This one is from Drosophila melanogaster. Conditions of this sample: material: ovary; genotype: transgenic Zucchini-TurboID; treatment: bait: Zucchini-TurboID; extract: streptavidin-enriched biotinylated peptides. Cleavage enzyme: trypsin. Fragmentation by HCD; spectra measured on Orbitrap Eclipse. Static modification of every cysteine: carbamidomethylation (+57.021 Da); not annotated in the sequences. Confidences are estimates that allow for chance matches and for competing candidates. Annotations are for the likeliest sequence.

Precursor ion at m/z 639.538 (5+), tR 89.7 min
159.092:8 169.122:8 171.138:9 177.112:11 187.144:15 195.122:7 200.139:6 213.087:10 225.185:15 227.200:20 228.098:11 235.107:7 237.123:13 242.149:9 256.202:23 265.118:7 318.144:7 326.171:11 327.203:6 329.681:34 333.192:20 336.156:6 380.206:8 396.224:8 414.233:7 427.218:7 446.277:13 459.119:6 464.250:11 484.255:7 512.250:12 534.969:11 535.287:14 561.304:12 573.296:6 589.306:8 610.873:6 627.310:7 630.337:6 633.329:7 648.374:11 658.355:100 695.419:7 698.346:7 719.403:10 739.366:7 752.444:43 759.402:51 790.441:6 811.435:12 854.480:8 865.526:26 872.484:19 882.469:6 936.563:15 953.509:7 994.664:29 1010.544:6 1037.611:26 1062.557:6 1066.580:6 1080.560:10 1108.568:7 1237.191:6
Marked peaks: {"333.192": "y2", "446.277": "y3", "561.304": "y4", "658.355": "y5", "329.681": "y5^2", "759.402": "y6", "380.206": "y6^2", "872.484": "y7", "1080.560": "y19^2", "854.480": "y7-H2O", "228.098": "b3-H2O", "318.144": "internal ATY-H2O", "326.171": "internal PDL", "327.203": "internal AAIA", "336.156": "internal ATY", "427.218": "internal LTPD", "464.250": "internal KATY", "512.250": "internal PDLW", "159.092": "imm. W"}
Best hit: GSTGTLGNFAKATYAAIAKTYAYLTPDLWK (60%)